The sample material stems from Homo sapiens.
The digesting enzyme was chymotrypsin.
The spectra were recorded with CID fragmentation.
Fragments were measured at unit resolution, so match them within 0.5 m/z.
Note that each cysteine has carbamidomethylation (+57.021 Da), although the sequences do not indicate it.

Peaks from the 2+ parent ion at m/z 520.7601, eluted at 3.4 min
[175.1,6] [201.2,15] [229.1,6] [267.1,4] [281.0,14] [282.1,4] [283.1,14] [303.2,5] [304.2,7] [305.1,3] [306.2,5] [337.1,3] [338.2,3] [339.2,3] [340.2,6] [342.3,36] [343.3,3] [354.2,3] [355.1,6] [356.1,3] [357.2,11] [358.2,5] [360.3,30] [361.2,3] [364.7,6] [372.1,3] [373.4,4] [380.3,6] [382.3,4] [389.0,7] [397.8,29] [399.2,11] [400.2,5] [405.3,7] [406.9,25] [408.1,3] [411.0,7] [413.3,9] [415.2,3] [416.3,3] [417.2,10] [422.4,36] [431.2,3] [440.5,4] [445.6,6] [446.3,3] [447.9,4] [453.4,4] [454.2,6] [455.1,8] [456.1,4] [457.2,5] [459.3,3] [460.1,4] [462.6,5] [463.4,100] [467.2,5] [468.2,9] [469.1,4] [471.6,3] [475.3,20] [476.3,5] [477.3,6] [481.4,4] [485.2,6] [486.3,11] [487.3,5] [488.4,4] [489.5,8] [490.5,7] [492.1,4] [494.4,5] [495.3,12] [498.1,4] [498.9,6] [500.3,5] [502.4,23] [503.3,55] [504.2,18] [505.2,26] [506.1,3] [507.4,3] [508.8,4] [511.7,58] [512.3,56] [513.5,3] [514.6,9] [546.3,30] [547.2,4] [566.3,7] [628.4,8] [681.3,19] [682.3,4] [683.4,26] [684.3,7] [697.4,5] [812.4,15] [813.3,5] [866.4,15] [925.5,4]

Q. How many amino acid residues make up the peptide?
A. 9 amino acid residues.

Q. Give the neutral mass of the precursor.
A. 1039.506 Da, from (m/z − 1.00728) × 2.

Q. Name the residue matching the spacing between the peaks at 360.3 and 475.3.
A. The two peaks differ by 115.0; this matches aspartate (D), residue mass 115.0.

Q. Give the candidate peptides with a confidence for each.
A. DIEHADGKR
Reliability: secure, 99%

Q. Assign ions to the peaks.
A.
* 175.1 = y1
* 201.2 = a2
* 303.2 = y2
* 340.2 = b3-H2O
* 342.3 = y3-H2O or y6^2+
* 360.3 = y3
* 361.2 = y3 13C
* 397.8 = y7-H2O^2+
* 406.9 = y7^2+
* 463.4 = y8^2+
* 475.3 = y4
* 476.3 = y4 13C
* 477.3 = b4-H2O
* 495.3 = b4
* 511.7 = p-H2O^2+
* 546.3 = y5
* 547.2 = y5 13C
* 566.3 = b5
* 681.3 = b6
* 682.3 = b6 13C
* 683.4 = y6
* 684.3 = y6 13C
* 812.4 = y7
* 813.3 = y7 13C
* 866.4 = b8
* 925.5 = y8